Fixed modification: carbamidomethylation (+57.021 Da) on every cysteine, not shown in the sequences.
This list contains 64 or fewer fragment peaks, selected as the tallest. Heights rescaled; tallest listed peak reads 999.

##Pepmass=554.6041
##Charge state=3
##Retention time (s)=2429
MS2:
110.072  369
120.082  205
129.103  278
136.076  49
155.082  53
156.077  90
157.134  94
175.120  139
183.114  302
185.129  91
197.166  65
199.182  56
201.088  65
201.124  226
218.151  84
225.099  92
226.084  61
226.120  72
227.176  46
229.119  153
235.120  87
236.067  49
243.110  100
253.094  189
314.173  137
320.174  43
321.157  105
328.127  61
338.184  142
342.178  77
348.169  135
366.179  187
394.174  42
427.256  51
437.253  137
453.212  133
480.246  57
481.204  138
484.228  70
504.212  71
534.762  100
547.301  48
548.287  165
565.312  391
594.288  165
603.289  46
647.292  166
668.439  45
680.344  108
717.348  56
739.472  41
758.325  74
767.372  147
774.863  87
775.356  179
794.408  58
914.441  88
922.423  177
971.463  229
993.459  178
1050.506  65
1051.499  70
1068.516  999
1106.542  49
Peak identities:
m/z 175.120: y1+ +R
m/z 338.184: y2+ +Y
m/z 437.253: y3+ +V
m/z 565.312: y4+ +Q
m/z 680.344: y5+ +D
m/z 767.372: y6+ +S
m/z 914.441: y7+ +F
m/z 971.463: y8+ +G
m/z 1068.516: y9+ +P
m/z 534.762: y9++
m/z 603.289: y10++ +H
m/z 717.348: y12++ +LD
m/z 774.863: y13++ +D
m/z 229.119: b2+ +LD
m/z 594.288: b5+ +LDH
m/z 320.174: y2-H2O+
m/z 321.157: y2-NH3+
m/z 547.301: y4-H2O+
m/z 548.287: y4-NH3+
m/z 1050.506: y9-H2O+
m/z 1051.499: y9-NH3+
m/z 201.124: a2+
m/z 155.082: internal-PG
m/z 225.099: internal-DH-CO
m/z 235.120: internal-HP
m/z 253.094: internal-DH
m/z 366.179: internal-LDH
m/z 481.204: internal-DLDH
m/z 504.212: internal-PGFSD
m/z 110.072: Imm-H
m/z 120.082: Imm-F
m/z 136.076: Imm-Y
Assignment: LDLDHPGFSDQVYR (near certain)
Modifications: none | Molecular formula: C74H108N20O24 | Calculated monoisotopic mass: 1660.7845 Da | Mass error: +3.6 ppm | Intensity explained: 62% | Organism: Homo sapiens | Measured neutral mass: 1660.790 Da | Stretches of unproven order: L3-D4

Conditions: Species of origin: Homo sapiens. Fragmentation type: HCD.